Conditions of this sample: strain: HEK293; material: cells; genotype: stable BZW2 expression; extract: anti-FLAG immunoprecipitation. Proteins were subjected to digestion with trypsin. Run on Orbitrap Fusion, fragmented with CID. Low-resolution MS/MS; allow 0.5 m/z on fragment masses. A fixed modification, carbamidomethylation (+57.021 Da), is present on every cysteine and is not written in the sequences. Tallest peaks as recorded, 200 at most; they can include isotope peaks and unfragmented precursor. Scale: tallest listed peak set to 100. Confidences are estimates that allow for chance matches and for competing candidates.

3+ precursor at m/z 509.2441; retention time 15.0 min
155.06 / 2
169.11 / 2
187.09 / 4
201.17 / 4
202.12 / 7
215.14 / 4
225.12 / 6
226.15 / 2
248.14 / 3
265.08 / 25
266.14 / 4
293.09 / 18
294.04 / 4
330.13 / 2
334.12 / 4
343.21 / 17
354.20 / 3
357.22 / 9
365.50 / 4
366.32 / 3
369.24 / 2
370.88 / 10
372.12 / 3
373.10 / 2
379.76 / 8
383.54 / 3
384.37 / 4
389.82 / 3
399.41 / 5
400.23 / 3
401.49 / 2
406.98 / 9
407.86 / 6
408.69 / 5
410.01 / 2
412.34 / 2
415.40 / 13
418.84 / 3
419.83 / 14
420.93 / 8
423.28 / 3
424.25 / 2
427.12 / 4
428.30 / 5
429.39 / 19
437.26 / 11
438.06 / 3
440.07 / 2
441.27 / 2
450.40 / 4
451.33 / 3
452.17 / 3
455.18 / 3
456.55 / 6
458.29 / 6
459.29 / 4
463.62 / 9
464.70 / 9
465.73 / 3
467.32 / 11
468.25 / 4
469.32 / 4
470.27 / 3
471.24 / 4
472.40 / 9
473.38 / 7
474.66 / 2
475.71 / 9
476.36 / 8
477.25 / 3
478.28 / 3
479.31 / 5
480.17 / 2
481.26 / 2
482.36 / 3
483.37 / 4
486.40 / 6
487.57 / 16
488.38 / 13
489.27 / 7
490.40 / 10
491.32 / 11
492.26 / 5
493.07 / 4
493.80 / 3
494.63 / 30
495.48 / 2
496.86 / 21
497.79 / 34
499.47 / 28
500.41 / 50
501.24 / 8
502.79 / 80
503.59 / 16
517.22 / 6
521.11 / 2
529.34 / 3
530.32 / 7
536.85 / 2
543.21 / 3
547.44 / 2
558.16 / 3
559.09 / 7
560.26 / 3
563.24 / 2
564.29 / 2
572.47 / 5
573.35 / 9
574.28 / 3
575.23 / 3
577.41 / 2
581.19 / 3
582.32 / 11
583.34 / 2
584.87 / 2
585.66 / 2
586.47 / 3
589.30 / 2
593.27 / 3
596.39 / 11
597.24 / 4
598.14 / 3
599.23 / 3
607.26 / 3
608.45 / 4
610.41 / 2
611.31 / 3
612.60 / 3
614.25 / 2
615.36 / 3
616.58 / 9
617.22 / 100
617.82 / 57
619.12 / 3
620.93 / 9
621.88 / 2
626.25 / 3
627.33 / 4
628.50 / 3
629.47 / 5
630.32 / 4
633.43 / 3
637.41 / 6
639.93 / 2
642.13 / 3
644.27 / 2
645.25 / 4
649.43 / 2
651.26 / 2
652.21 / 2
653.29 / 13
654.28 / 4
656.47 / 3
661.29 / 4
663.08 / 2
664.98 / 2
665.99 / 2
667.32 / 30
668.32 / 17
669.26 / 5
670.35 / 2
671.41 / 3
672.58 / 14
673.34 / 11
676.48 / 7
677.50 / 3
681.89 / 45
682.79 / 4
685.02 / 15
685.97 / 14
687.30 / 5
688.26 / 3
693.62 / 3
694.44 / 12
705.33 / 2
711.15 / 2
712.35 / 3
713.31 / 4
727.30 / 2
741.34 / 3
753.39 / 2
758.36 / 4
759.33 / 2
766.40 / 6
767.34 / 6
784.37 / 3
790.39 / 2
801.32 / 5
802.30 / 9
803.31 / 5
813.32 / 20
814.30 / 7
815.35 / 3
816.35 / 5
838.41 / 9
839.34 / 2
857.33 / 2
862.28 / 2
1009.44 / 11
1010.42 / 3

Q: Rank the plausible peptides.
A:
1. YESHPVCADLQAK[Label:13C(6)15N(2)] - 99%

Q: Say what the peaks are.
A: 155.06 y1; 354.20 y3; 467.32 y4; 582.32 y5; 653.29 y6; 813.32 y7; 1009.44 y9; 617.22 y11(2+); 681.89 y12(2+); 293.09 b2; 517.22 b4; 614.25 b5; 713.31 b6; 357.22 b6(2+); 437.26 b7(2+); 463.62 b8-H2O(2+); 265.08 a2; 468.25 y4 iso1; 583.34 y5 iso1; 654.28 y6 iso1; 814.30 y7 iso1; 1010.42 y9 iso1

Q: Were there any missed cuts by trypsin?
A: None present.

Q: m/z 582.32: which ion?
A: m/z: 582.32 | Ion: y5 | Description: the last 5 residues (DLQAK), charge 1+